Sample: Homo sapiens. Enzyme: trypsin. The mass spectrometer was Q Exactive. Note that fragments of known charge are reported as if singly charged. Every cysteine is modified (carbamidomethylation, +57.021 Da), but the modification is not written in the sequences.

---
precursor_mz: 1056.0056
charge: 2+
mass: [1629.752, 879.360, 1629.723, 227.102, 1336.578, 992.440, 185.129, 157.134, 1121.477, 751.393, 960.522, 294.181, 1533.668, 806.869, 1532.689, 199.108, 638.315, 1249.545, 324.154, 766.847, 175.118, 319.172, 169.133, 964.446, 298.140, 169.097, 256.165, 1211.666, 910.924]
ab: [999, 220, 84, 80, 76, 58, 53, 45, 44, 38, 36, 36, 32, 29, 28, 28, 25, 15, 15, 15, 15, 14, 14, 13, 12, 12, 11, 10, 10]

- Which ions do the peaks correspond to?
  157.134 → a2
169.097 → internal AP
175.118 → y1
185.129 → b2
199.108 → internal PE-CO
227.102 → internal PE
256.165 → b3
294.181 → internal PPV
298.140 → internal APE
319.172 → y3
324.154 → internal PEP
638.315 → internal PPVSQE
766.847 → y14²⁺
806.869 → y15-NH3²⁺
879.360 → y8
992.440 → y9
1121.477 → y10
1249.545 → y11
1336.578 → y12
1532.689 → y14
1629.752 → y15

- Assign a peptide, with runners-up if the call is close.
  ALAPEPPVSQELPCSSEGSR
Est. probability: 0.99
Other candidates: none

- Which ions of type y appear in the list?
  y1, y3, y8, y9, y10, y11, y12, y14 and y15.

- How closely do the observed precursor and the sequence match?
  Calculated m/z: 1056.0073; error: -1.6 ppm.

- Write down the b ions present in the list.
  b2 and b3.

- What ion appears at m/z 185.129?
  At m/z 185.129 the ion is b2, which denotes the first 2 residues (AL), charge 1+.